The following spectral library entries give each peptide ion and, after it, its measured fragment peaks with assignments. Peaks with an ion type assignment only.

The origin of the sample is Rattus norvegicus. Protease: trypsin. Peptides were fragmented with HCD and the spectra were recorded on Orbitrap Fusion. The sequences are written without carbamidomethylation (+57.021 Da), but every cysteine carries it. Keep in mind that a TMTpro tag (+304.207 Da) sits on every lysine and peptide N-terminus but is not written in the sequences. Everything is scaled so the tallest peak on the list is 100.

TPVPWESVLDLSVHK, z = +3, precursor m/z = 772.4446
201.123	4	LS internal
229.118	4	LD internal
256.144	9	PW-CO internal
284.139	18	PW internal
294.693	29	y(2)^2+
305.214	17	whole tag
378.267	5	a(1)
406.262	32	b(1)
413.182	20	PWE internal
444.284	4	y(5)^2+
451.320	45	y(1)
500.213	7	PWES internal
574.388	13	a(3)
588.378	40	y(2)
602.383	100	b(3)
687.446	8	y(3)
774.478	14	y(4)
857.477	5	y(12)^2+
885.512	5	b(5)
887.562	5	y(5)
1002.589	9	y(6)
1014.557	5	b(6)
1083.578	6	b(7)-H2O
1115.672	6	y(7)
Conf.: 99%

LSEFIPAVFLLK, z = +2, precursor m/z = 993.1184
120.081	5	immonium F
169.097	12	PA internal
183.149	33	IP-CO internal
211.144	19	IP internal
268.166	20	PAV internal
305.214	28	whole tag
390.303	15	a(1)
415.234	11	PAVF internal
418.298	58	b(1)
451.320	90	y(1)
505.330	15	b(2)
528.318	12	PAVFL internal
564.404	36	y(2)
606.378	7	a(3)
634.373	61	b(3)
677.487	18	y(3)
753.447	19	a(4)
781.441	100	b(4)
824.556	18	y(4)
866.531	13	a(5)
894.525	95	b(5)
923.623	8	y(5)
1062.614	8	b(7)
1091.713	59	y(7)
1161.685	11	b(8)
1204.805	6	y(8)
1308.750	7	b(9)
Conf.: 99%